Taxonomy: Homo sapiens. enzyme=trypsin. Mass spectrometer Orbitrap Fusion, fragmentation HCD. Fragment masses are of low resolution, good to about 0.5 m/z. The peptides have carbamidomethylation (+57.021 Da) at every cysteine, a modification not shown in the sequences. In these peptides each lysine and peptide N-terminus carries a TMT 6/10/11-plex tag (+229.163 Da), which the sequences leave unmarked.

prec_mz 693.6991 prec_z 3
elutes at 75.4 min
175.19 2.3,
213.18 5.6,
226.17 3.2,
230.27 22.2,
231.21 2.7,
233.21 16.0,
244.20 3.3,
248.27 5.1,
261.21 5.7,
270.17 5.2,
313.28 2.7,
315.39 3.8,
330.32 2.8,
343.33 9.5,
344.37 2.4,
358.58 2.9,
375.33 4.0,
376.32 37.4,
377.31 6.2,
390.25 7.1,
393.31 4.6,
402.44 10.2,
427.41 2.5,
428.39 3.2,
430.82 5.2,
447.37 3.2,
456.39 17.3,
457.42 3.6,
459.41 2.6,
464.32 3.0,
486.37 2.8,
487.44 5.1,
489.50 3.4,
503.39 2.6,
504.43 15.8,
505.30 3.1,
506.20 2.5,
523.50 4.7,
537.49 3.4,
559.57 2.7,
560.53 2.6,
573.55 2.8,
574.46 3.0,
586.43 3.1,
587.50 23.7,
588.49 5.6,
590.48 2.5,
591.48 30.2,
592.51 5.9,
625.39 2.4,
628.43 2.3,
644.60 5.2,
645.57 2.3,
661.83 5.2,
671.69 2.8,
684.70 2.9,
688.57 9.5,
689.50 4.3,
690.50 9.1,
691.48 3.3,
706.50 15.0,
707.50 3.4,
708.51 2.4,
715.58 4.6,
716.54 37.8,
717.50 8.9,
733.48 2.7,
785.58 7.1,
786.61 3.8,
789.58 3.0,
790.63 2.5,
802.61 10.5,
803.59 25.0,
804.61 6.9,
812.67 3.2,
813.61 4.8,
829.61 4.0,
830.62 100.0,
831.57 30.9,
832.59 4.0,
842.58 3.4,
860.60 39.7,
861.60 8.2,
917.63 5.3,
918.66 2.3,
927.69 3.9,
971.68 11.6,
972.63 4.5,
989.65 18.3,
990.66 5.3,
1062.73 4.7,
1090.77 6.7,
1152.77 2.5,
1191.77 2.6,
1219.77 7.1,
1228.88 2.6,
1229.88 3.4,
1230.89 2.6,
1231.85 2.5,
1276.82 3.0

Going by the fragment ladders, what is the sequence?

Since the precursor at m/z 693.6991 has charge 3+, its neutral mass is 2078.075 Da.

From the C-terminus, the y series, with water plus one proton (19.018) as its origin:
y1 376.32: +357.30 = K(+229.16)
y2 504.43: +128.11 = Q
y3 591.48: +87.05 = S
y4 706.50: +115.02 = D
y5 803.59: +97.09 = P
y6 860.60: +57.01 = G
y7 989.65: +129.05 = E
y8 1152.77: +163.12 = Y
Last y -> MH+ (whole peptide): 926.31 = a gap, left open

b series read N-terminus first; origin at a proton (1.007):
b1 343.33: +342.32 = L/I with the terminal +229.16
b2 456.39: +113.06 = L/I
b3 587.50: +131.11 = M
b4 716.54: +129.04 = E
b5 830.62: +114.08 = N
b6 927.69: +97.07 = P
b7 1090.77: +163.08 = Y
b8 1219.77: +129.00 = E
b9 1276.82: +57.05 = G

Matched peptide: LLMENPYEGPDSQK. Calculated mass: 2078.076 Da. These steps cannot tell L from I.

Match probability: 0.99
Peak labels: 830.62 [b5], 860.60 [y6], 716.54 [b4], 376.32 [y1], 831.57 [b5 M+1], 591.48 [y3], 803.59 [y5], 587.50 [b3], 989.65 [y7], 456.39 [b2], 504.43 [y2], 706.50 [y4], 971.68 [y7-H2O], 802.61 [a5], 402.44 [y5²⁺], 343.33 [b1], 688.57 [a4 or y4-H2O], 717.50 [b4 M+1], 861.60 [y6 M+1], 1219.77 [b8], 785.58 [y5-H2O], 804.61 [y5 M+1], 1090.77 [b7], 377.31 [y1 M+1], 592.51 [y3 M+1], 588.49 [b3 M+1], 990.66 [y7 M+1], 927.69 [b6], 315.39 [a1], 457.42 [b2 M+1], 842.58 [y6-H2O], 707.50 [y4 M+1], 505.30 [y2 M+1], 1276.82 [b9], 574.46 [y3-NH3], 559.57 [a3], 1152.77 [y8], 625.39 [y9²⁺]